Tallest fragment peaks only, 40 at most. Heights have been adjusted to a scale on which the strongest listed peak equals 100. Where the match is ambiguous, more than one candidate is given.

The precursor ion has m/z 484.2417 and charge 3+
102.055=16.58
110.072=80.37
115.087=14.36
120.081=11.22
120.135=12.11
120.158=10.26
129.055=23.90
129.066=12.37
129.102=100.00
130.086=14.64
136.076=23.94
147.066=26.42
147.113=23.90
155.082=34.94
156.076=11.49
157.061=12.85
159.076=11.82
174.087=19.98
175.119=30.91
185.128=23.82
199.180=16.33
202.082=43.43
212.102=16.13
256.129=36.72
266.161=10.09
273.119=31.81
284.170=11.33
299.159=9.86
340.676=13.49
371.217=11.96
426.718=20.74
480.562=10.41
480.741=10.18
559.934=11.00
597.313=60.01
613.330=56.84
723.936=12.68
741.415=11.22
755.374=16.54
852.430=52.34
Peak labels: 110.072 [imm H] | 174.087 [a2] | 175.119 [y1] | 202.082 [b2] | 256.129 [int. PGT] | 273.119 [b3] | 299.159 [y5^2+] | 340.676 [y6-H2O^2+] | 426.718 [y8^2+] | 597.313 [y5] | 755.374 [y7] | 852.430 [y8]
Assignment: NSAAPGTPGTPSTHR 90%
Modifications: none
Formula: C59H95N21O22
Calculated mass: 1449.6961 Da
Precursor mass error: +5.0 ppm
Backbone bonds with an ion: 6 of 14
Protein: Cornetto, isoform C (corn, Q8IQ73)
Residues: 152-166
Taxon: Drosophila melanogaster
Stretches of unproven order: N1-S2, A4-T7, G9-T10, P11-H14

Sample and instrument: Organism(s): Drosophila melanogaster. Digested with trypsin. Acquisition details: instrument Q Exactive, fragmentation HCD.